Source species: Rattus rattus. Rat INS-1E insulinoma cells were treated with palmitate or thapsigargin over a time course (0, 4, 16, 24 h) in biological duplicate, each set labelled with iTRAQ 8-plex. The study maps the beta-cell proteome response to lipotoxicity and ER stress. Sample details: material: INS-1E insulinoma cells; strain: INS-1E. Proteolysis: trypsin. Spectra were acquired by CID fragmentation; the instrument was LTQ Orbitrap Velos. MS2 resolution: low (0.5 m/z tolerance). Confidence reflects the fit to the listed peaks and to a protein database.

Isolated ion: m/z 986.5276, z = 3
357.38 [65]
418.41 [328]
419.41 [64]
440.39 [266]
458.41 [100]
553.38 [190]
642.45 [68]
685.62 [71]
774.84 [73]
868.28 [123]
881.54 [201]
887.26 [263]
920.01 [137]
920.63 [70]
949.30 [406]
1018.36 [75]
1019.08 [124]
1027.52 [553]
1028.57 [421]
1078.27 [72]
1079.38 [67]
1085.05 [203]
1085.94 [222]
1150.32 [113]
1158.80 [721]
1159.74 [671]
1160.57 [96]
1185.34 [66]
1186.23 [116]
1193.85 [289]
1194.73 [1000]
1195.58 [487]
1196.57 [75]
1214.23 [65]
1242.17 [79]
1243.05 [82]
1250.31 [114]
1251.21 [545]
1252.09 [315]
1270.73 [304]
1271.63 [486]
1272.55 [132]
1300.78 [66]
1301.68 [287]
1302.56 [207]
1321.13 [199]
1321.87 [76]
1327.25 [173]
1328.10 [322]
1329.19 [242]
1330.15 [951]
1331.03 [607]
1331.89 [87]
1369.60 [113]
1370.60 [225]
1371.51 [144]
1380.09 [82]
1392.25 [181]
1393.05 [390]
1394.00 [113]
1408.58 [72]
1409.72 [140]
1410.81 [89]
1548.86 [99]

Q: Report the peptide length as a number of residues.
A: Residue count: 23.

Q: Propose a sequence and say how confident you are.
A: [Acetyl]-ASVGTLAFDEYGRPFLIIK[iTRAQ8plex]DQDR (prob. 0.99)

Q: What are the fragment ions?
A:
418.41,y3
1548.86,y10
774.84,y10(2+)
881.54,y12(2+)
1027.52,y14(2+)
685.62,y14(3+)
1085.05,y15(2+)
1158.80,y16(2+)
1301.68,y19(2+)
1330.15,y20(2+)
920.01,y21(3+)
949.30,y22(3+)
357.38,b4
458.41,b5
1409.72,b13
1270.73,b20(2+)
1392.25,b22(2+)
1185.34,y17-H2O(2+)
553.38,b6-H2O
419.41,y3 iso1
1410.81,b13 iso1